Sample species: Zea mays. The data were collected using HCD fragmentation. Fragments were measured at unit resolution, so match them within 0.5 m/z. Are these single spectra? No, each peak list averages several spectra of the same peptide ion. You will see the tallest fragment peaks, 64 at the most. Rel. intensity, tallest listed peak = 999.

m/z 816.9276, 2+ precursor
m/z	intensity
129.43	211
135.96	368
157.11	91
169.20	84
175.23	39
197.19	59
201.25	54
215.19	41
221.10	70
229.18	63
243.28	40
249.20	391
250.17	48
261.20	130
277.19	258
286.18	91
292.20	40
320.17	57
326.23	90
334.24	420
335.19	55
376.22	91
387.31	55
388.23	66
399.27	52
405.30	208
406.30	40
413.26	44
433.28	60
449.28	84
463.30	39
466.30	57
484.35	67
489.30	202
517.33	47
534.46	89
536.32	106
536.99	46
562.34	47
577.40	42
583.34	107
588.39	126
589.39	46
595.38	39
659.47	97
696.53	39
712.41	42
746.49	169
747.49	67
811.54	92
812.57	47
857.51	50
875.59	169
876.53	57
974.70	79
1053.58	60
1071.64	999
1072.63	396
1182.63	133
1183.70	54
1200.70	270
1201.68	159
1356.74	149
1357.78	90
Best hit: LYGVEPVESAVLN(+0.98)GGK
ID confidence: almost certain, 99%
Also possible: none
Chemical formula: C73H117N17O25
Monoisotopic mass: 1631.8407 Da
Intensity explained: 71%
Species: Zea mays
Order taken from the database: L1-Y2, P6-V7, S9-A10, G14-K16
Annotated peaks: 261.20 y3, 376.22 y4, 489.30 y5, 588.39 y6, 746.49 y8, 875.59 y9, 1071.64 y11, 536.32 y11^2, 1200.70 y12, 1356.74 y14, 277.19 b2, 334.24 b3, 433.28 b4, 562.34 b5, 243.28 y3-H2O, 857.51 y9-H2O, 1053.58 y11-H2O, 1182.63 y12-H2O, 249.20 a2, 405.30 a4, 534.46 a5, 659.47 y7 or b6, 135.96 Imm-Y, 589.39 y6+i, 747.49 y8+i, 876.53 y9+i, 1072.63 y11+i, 1201.68 y12+i, 1357.78 y14+i